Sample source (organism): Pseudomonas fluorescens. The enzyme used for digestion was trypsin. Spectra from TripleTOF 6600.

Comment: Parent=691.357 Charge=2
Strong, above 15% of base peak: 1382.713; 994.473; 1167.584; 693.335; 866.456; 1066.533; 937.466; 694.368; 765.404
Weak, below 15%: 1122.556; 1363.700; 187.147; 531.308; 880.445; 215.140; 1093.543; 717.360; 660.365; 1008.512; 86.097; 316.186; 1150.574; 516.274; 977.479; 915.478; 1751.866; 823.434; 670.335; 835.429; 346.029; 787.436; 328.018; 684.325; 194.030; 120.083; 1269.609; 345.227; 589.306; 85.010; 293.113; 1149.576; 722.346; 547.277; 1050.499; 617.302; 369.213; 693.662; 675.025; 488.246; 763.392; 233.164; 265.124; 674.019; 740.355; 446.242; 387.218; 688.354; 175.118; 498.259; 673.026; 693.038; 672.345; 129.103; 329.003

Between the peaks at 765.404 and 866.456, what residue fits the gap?
For a gap of 101.052, the match is threonine (T), with residue mass 101.048.

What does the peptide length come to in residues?
Residue count: 12.

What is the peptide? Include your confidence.
TLTAETAYWIGR (very strong, 99%)

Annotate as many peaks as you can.
y1+ +R 175.118; y3+ +IG 345.227; y4+ +W 531.308; y5+ +Y 694.368; y6+ +A 765.404; y7+ +T 866.456; y8++ +E 498.259; y9+ +A 1066.533; y10+ +T 1167.584; b2+ +TL 215.140; b3+ +T 316.186; b4+ +A 387.218; b5+ +E 516.274; b6+ +T 617.302; b7+ +A 688.354; b10+ +YWI 1150.574; y8-H2O+ 977.479; y10-H2O+ 1149.576; b4-H2O+ 369.213; b7-H2O+ 670.335; a2+ 187.147; Imm-L/I 86.097

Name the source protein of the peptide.
Phosphomannomutase/phosphoglucomutase (algC, A0A3S5E591), residues 426 to 437; number of other genes with the same peptide: 10.

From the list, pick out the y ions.
y1, y3, y4, y5, y6, y7, y8, y9 and y10.

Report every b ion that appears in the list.
b2, b3, b4, b5, b6, b7 and b10.